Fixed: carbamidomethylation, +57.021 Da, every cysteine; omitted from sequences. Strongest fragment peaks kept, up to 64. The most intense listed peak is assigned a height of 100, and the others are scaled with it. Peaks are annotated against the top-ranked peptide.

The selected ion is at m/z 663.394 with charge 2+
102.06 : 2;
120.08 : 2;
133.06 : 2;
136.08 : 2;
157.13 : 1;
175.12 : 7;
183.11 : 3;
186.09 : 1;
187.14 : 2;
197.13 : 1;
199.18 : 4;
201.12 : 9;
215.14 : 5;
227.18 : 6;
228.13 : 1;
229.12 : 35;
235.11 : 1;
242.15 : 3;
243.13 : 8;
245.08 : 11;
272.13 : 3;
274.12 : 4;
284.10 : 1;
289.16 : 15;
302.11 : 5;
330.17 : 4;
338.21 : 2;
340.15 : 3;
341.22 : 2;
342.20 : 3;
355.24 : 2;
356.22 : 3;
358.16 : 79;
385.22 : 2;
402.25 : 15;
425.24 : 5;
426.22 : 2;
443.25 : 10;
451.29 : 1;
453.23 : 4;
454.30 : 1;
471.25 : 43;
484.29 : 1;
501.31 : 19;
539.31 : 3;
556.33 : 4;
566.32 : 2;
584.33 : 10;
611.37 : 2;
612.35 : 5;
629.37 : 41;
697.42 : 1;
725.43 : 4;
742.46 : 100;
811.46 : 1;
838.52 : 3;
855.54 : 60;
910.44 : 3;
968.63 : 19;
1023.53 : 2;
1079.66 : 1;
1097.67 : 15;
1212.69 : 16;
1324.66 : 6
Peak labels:
742.46 → y6
358.16 → b3
855.54 → y7
471.25 → b4
629.37 → y5
229.12 → b2
968.63 → y8
501.31 → y4
1212.69 → y10
1097.67 → y9
289.16 → y2
402.25 → y3
245.08 → DE internal
584.33 → b5
443.25 → a4
201.12 → a2
243.13 → EL internal
175.12 → y1
227.18 → LI internal
215.14 → EL-CO internal
612.35 → y5-NH3
453.23 → b4-H2O
556.33 → a5
199.18 → LI-CO internal
330.17 → a3
725.43 → y6-NH3
356.22 → ELI internal
340.15 → b3-H2O
272.13 → y2-NH3
242.15 → LQ internal
838.52 → y7-NH3
338.21 → ELI-H2O internal
102.06 → E immonium
355.24 → ILQ internal
341.22 → LQV internal
566.32 → b5-H2O
385.22 → y3-NH3
1079.66 → y9-H2O
484.29 → y4-NH3
454.30 → ILQV internal
697.42 → b6
228.13 → QV internal
Candidates, best first:
- IDELILQVLNR | 0.99
Mods: none
Molecular formula: C59H104N16O18
Share of listed intensity explained: 91%
Backbone bonds with an ion: 10 of 10
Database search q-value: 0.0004
Residues the ladder does not order: none

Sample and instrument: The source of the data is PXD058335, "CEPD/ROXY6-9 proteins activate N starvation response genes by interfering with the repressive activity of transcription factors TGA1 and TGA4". Origin (species): Arabidopsis thaliana. Recorded for this sample: strain: Col-0; material: root; treatment: biotin 150 µM, 1 h; extract: streptavidin pull-down of biotinylated proteins. The digesting enzyme was trypsin. The experiment used Q Exactive HF as its mass spectrometer. The peak lists were processed by MaxQuant, which moves fragments of known charge to their 1+ m/z.